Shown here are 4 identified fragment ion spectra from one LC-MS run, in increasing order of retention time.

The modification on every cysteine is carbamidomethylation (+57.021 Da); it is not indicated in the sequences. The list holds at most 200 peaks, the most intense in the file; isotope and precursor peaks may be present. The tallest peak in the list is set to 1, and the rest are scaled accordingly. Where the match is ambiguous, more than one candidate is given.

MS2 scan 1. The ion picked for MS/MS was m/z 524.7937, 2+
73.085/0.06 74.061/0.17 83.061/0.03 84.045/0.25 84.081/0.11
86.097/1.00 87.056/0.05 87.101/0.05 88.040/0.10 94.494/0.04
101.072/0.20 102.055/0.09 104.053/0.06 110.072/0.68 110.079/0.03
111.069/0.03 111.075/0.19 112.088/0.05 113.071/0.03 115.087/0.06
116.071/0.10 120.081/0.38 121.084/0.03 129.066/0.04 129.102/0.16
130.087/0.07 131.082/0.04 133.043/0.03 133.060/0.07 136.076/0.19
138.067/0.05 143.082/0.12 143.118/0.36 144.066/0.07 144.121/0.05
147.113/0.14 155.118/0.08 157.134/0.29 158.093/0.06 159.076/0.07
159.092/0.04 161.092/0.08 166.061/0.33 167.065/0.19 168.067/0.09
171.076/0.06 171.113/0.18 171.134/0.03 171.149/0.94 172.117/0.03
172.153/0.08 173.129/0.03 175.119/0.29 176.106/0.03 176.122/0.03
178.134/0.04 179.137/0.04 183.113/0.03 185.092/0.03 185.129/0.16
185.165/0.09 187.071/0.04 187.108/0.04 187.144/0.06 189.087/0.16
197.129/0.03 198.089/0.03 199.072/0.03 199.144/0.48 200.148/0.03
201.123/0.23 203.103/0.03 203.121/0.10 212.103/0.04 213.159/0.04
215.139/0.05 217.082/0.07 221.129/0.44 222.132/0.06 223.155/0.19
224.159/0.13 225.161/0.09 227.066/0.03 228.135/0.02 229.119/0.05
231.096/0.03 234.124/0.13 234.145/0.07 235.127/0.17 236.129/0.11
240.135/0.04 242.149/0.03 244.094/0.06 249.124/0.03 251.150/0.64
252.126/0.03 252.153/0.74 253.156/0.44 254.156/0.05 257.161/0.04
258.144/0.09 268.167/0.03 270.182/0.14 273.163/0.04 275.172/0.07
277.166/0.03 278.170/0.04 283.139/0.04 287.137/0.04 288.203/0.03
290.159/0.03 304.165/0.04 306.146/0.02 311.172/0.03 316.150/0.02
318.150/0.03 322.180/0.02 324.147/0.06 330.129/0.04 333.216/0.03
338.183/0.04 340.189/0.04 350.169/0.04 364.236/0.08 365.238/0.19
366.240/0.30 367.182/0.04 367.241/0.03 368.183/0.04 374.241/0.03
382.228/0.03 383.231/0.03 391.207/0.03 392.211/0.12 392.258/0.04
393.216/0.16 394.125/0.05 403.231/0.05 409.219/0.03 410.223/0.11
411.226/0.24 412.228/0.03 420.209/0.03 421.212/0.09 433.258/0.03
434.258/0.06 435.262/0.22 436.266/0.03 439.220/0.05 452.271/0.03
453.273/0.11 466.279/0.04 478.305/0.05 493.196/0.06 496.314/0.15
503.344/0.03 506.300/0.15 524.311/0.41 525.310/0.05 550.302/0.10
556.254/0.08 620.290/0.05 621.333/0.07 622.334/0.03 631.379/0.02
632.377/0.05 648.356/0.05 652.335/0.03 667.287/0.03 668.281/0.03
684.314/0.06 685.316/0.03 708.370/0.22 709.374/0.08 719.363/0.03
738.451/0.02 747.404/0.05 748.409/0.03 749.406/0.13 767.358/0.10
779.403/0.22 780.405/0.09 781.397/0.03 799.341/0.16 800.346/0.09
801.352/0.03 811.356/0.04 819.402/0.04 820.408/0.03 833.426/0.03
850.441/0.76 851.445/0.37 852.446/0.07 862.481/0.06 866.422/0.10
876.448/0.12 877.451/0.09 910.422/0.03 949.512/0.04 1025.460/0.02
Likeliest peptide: VVAASAFVER - 99%
Annotated peaks:
  175.119 y1
  304.165 y2
  403.231 y3
  550.302 y4
  621.333 y5
  311.172 y5^2
  708.370 y6
  779.403 y7
  850.441 y8
  949.512 y9
  199.144 b2
  270.182 b3
  158.093 y1-NH3
  287.137 y2-NH3
  833.426 y8-NH3
  171.149 a2
  242.149 int(VAA)
  306.146 int(SAF)
  84.045 imm. E-H2O
  102.055 imm. E
  112.088 imm. R-NH3
  120.081 imm. F
  121.084 imm. F isotope
  172.153 a2 isotope
  176.122 y1 isotope
  200.148 b2 isotope
  622.334 y5 isotope
  709.374 y6 isotope
  780.405 y7 isotope
  851.445 y8 isotope
  852.446 y8 2nd isotope

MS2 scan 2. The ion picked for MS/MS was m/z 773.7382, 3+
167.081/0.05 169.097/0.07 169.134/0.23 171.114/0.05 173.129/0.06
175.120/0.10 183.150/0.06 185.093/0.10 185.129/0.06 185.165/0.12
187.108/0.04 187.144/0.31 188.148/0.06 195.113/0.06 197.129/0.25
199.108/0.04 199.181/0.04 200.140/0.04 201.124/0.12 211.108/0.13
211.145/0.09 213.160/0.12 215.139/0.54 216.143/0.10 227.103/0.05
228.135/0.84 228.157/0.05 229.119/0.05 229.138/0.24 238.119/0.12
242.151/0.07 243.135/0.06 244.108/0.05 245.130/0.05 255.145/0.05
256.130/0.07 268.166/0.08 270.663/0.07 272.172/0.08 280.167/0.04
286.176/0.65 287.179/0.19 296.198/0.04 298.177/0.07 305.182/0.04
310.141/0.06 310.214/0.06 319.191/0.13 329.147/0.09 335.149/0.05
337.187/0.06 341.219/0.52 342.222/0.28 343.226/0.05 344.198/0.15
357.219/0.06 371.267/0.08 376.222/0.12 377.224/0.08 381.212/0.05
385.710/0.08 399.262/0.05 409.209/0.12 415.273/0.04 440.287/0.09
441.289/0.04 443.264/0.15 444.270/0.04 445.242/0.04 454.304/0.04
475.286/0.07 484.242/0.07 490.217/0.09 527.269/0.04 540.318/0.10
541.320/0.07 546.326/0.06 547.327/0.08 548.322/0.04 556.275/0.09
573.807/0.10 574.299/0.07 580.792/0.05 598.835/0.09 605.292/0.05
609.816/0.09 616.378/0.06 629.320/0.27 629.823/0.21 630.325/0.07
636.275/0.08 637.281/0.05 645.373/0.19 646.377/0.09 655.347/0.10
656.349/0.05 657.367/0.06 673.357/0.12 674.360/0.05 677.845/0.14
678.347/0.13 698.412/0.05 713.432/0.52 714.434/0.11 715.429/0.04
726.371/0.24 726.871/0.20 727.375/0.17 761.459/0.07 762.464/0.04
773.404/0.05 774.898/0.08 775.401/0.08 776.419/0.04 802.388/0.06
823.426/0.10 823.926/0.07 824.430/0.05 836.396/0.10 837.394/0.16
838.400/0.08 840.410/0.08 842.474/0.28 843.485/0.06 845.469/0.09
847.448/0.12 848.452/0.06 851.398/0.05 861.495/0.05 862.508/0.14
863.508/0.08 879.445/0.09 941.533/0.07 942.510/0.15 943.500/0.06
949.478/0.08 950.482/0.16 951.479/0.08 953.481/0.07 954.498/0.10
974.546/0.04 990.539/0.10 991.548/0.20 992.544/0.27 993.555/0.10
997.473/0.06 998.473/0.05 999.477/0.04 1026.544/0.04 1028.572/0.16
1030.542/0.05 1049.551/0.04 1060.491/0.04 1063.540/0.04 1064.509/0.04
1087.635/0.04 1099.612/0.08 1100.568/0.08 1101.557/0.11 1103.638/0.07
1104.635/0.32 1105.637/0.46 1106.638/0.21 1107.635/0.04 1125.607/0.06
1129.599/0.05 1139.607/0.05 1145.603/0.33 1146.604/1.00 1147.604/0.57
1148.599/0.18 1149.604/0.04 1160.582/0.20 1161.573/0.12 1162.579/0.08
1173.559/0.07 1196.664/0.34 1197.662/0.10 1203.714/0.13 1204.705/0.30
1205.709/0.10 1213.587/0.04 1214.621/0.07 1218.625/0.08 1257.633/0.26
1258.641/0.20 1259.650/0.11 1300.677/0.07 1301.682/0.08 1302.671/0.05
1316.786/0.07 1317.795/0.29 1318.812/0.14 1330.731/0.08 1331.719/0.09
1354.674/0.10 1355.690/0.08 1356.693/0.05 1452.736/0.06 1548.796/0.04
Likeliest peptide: ETPVFVPPPPPPTDAMPYLPR as its M+1 isotope - 90%
Annotated peaks:
  175.120 y1
  272.172 y2
  548.322 y4
  645.373 y5
  776.419 y6
  847.448 y7
  1160.582 y10
  580.792 y10^2
  1257.633 y11
  629.320 y11^2
  1354.674 y12
  677.845 y12^2
  726.371 y13^2
  1548.796 y14
  823.426 y15^2
  673.357 b6
  255.145 y2-NH3
  310.141 b3-H2O
  409.209 b4-H2O
  556.275 b5-H2O
  655.347 b6-H2O
  773.404 precursor^3
  629.823 y11^2 isotope
  630.325 y11^2 2nd isotope
  646.377 y5 isotope
  656.349 b6-H2O isotope
  674.360 b6 isotope
  678.347 y12^2 isotope
  726.871 y13^2 isotope
  727.375 y13^2 2nd isotope
  823.926 y15^2 isotope
  824.430 y15^2 2nd isotope
  848.452 y7 isotope
  1258.641 y11 isotope
  1259.650 y11 2nd isotope

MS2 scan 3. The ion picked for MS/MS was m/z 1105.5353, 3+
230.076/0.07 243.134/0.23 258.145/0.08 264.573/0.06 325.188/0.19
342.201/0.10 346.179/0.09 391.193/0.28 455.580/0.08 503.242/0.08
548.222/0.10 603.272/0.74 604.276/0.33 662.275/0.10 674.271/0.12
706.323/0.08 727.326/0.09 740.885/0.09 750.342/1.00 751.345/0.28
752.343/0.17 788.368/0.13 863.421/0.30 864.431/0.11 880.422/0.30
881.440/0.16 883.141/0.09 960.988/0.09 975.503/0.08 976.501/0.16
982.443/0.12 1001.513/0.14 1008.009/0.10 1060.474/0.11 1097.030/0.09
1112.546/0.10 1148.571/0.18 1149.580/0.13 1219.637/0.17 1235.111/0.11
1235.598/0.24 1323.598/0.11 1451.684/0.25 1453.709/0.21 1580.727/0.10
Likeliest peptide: IEVETESPLNPTFYLQSESGDLIFPDTDR as its M+2 isotope - 85%
Annotated peaks:
  391.193 y3
  603.272 y5
  750.342 y6
  863.421 y7
  976.501 y8
  1148.571 y10
  1235.598 y11
  1451.684 y13
  243.134 b2
  342.201 b3
  788.368 b7
  1112.546 b10
  325.188 int(PLN)
  346.179 int(PTF)
  604.276 y5 isotope
  751.345 y6 isotope
  752.343 y6 2nd isotope
  864.431 y7 isotope
  1149.580 y10 isotope

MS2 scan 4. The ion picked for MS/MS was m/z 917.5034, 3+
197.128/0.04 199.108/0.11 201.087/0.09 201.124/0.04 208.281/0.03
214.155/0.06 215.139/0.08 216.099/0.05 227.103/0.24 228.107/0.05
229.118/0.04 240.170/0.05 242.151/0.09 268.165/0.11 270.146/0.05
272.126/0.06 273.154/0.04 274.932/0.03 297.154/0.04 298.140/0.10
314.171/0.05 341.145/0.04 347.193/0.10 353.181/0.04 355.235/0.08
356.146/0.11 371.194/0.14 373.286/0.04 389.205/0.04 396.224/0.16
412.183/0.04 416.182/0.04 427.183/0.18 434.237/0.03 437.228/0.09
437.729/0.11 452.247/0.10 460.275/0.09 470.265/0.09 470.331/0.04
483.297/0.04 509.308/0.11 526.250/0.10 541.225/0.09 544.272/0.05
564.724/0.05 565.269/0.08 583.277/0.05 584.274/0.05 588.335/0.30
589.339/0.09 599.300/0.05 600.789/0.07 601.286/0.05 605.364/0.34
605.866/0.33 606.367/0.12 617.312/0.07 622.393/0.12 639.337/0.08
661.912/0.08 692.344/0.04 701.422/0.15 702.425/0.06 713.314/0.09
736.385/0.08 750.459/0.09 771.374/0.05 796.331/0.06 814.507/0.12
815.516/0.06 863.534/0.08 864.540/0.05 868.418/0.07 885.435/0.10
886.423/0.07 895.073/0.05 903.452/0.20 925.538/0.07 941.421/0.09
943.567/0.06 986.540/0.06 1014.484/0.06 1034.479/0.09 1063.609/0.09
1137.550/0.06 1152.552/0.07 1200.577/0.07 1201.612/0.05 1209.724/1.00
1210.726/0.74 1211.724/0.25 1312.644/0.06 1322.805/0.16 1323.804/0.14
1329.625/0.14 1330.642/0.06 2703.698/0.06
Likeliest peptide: VSTTVETANPEAEVLPGLQLLGAIAEK - 90%
Annotated peaks:
  347.193 y3
  460.275 y4
  588.335 y6
  701.422 y7
  814.507 y8
  1209.724 y12
  605.364 y12^2
  1322.805 y13
  661.912 y13^2
  389.205 b4
  617.312 b6
  903.452 b9
  1200.577 b12
  1329.625 b13
  925.538 y9-NH3
  270.146 b3-H2O
  371.194 b4-H2O
  470.265 b5-H2O
  599.300 b6-H2O
  885.435 b9-H2O
  886.423 b9-NH3
  199.108 int(PE-CO)
  201.087 int(EA)
  201.124 int(TV)
  214.155 int(LQ-CO)
  227.103 int(PE)
  229.118 int(VE)
  242.151 int(LQ)
  268.165 int(LPG)
  298.140 int(PEA)
  314.171 int(IAE)
  341.145 int(NPE)
  355.235 int(LQL)
  396.224 int(PGLQ)
  412.183 int(ANPE)
  416.182 int(ETAN)
  427.183 int(PEAE)
  509.308 int(PGLQL)
  526.250 int(PEAEV)
  622.393 int(PGLQLL)
  639.337 int(PEAEVL)
  228.107 int(PE) isotope
  589.339 y6 isotope
  605.866 y12^2 isotope
  606.367 y12^2 2nd isotope
  702.425 y7 isotope
  815.516 y8 isotope
  1210.726 y12 isotope
  1211.724 y12 2nd isotope
  1323.804 y13 isotope

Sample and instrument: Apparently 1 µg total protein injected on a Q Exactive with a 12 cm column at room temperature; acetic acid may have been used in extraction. Digestion protease: trypsin. Ion dissociation was performed by HCD.